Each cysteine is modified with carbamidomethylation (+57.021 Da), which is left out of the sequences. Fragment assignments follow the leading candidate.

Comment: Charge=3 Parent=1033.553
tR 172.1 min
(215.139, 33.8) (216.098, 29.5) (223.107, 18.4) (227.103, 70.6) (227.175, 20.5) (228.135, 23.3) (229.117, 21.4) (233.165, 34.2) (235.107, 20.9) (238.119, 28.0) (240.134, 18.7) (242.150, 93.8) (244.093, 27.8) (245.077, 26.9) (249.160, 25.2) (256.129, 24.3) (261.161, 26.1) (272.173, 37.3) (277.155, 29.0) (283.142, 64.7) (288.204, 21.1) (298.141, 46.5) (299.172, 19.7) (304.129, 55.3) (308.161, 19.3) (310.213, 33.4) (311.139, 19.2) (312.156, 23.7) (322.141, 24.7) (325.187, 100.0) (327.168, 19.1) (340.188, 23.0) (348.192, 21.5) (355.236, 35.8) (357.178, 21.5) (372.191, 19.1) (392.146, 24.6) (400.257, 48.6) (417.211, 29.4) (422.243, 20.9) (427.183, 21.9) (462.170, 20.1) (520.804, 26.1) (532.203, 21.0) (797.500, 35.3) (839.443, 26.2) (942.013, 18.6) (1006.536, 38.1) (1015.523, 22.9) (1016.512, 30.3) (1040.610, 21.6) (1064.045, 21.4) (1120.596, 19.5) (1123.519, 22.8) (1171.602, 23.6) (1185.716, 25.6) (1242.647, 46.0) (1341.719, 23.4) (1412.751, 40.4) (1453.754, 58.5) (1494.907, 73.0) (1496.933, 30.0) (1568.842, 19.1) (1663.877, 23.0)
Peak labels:
y8 839.44
y14 1453.75
y16 +PL 1663.88
b3 +ASY 322.14
b3-H2O 304.13
b4-H2O 417.21
Putative peptide: ASYLAYIDTLPINPLPEAFGLHANADIAK
Probability: 60%
Runners-up: anything else (confidence 40%)

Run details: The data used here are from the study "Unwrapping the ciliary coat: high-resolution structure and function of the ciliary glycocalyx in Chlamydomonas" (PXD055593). Source organism: Chlamydomonas reinhardtii. The study characterises the ciliary glycocalyx of Chlamydomonas reinhardtii, whose main component is the mucin-like glycoprotein FMG1B, using cryo-EM, cryo-ET and proteomics, and compares wild type with fmg1b and fmg1a-fmg1b mutants. The runs deposited here are in-source CID LC-MS/MS analyses of isolated cilia from the wild-type strain, used to identify N-glycosites of FMG1B. Sample details: strain: M32; genotype: wild type; material: isolated cilia. Proteolysis was carried out with trypsin. The peptide ions were fragmented by HCD; the mass spectrometer was Q Exactive HF.